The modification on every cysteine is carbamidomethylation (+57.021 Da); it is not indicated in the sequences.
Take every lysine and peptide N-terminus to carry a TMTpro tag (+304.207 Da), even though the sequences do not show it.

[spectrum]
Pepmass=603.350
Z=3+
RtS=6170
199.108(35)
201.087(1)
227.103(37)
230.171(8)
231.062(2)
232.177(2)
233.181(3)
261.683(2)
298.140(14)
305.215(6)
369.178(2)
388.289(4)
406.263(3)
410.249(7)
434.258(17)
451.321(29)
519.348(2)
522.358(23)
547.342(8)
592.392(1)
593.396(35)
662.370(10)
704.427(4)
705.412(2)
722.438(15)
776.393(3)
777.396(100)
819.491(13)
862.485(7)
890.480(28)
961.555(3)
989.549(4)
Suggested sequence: ELDDLVPEAAK, 99%
PTMs: only the fixed ones | Cleavages seen: 10 of 10 | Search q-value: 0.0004 | Organism: Rattus norvegicus | Measured neutral mass: 1807.028 Da
Ions assigned: b4 at 777.396, int(PE) at 227.103, int(PE-CO) at 199.108, y3 at 593.396, y1 at 451.321, b5 at 890.480, y2 at 522.358, b1 at 434.258, y4 at 722.438, int(PEA) at 298.140, y5 at 819.491, b3 at 662.370, b2 at 547.342, y5++ at 410.249, a5 at 862.485, whole tag at 305.215, b6 at 989.549, y4-H2O at 704.427, a1 at 406.263, a6 at 961.555, int(PEAA) at 369.178, y2++ at 261.683, int(DD) at 231.062, y4-NH3 at 705.412, a2 at 519.348, int(EA) at 201.087

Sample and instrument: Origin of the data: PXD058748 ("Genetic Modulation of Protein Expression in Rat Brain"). The sample under study is from Rattus norvegicus. The sample: material: whole brain. Enzyme used for proteolysis: trypsin. The mass spectrometer used was Orbitrap Fusion, with HCD as the fragmentation method.